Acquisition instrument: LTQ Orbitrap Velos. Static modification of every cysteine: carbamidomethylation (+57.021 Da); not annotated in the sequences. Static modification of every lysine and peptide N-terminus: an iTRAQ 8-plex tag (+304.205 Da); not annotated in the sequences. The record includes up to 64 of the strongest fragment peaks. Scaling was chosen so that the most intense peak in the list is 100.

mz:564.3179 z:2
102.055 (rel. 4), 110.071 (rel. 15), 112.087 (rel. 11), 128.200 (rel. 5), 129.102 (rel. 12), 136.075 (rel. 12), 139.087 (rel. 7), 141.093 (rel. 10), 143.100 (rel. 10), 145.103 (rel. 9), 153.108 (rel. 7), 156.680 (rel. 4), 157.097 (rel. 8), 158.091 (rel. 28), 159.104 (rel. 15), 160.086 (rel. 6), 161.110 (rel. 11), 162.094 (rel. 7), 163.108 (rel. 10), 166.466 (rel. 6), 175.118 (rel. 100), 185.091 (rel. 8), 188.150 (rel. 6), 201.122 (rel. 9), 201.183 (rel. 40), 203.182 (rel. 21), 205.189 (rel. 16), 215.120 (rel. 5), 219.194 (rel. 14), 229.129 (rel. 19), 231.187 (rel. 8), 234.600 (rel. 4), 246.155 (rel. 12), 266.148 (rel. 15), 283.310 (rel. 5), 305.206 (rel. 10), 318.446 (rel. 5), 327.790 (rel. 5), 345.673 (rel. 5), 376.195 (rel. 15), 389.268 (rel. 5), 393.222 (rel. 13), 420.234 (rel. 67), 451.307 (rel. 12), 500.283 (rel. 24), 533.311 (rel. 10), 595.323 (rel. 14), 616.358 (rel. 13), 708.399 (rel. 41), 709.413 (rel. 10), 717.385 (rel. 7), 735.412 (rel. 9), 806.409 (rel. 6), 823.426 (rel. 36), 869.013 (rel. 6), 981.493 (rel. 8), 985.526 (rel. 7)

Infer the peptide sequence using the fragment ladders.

The precursor is at m/z 564.3179, its charge is 2+, and its neutral mass is 1126.621 Da.

Reading the y ions from the C-terminus, with water plus a proton (19.018) as the start:
y1 175.118: +156.100 = R
y2 246.155: +71.037 = A
y3 393.222: +147.067 = F
y5 595.323: +202.101 = tentatively T + T
y6 708.399: +113.076 = L/I
From the end of the y ladder to the whole peptide (MH+): 419.23 = D with the terminal +304.21

b ions, from the N-terminus, starting at a proton (1.007):
b1 420.234: +419.227 = D with the terminal +304.21
b2 533.311: +113.077 = L/I
b4 735.412: +202.101 = tentatively T + T
Difference between MH+ less water and the last b ion: 374.21 = a gap, left open

These steps get as far as DL{202.101}FAR, leaving the gaps open. L is written for L/I.

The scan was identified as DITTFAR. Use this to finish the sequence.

Gap 202.101 -> TT (202.095)
Whole peptide: calculated 1126.629 Da, measured 1126.621.

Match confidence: 99%
Assignments: y1 = 175.118; y2 = 246.155; y3 = 393.222; y5 = 595.323; y6 = 708.399; b1 = 420.234; b2 = 533.311; b4 = 735.412; y1-17 = 158.091; y2-17 = 229.129; y3-17 = 376.195; b3-18 = 616.358; immonium R-17 = 112.087; cleaved tag = 305.206; y6 M+1 = 709.413